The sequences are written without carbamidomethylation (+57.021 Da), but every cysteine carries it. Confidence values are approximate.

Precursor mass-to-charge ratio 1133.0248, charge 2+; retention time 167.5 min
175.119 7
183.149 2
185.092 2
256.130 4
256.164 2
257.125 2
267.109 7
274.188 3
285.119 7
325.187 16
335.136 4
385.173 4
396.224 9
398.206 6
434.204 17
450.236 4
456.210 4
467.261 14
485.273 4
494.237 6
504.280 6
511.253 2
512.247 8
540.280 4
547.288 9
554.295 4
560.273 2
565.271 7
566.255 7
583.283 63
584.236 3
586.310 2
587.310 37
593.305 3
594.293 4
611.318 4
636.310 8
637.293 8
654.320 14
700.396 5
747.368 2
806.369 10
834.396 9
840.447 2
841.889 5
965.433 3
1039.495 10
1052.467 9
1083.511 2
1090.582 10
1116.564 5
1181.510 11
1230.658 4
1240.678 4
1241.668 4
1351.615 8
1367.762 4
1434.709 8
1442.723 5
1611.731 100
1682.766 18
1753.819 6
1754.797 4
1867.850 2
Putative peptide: (carb)-GSPLNAAPYGIESMSQDTEVR - confident, 99%
Elemental formula: C94H149N27O36S | Intensity explained: 69% | Cleavages seen: 15 of 20 | Protein's organism: Homo sapiens | Measured neutral mass: 2264.035 Da | Residues the ladder does not order: G1-S2, P8-Y9, G10-I11, Q16-D17, T18-E19
Annotation:
175.119	y1
185.092	internal SP
257.125	a3
267.109	b3-H2O
274.188	y2
285.119	b3
325.187	internal PLN
396.224	internal PLNA
398.206	b4
467.261	internal PLNAA
494.237	b5-H2O
504.280	y4
512.247	b5
560.273	internal PYGIE
565.271	b6-H2O
566.255	b6-NH3
583.283	b6
636.310	b7-H2O
637.293	b7-NH3
654.320	b7
747.368	y6
806.369	y14++
834.396	y7
841.889	y15++
965.433	y8
1039.495	y19++
1052.467	y9
1181.510	y10
1351.615	y12
1611.731	y14
1682.766	y15
1753.819	y16
1867.850	y17

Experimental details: This sample is of Homo sapiens origin. Recorded for this sample: material: cells; strain: 143B.TK- and its rho0 derivative (mixed); method: SILAC labelling, Q Exactive; silac mix: rho0 cells versus parental 143B.TK- cells. Proteins were subjected to digestion with trypsin. Fragmented using HCD.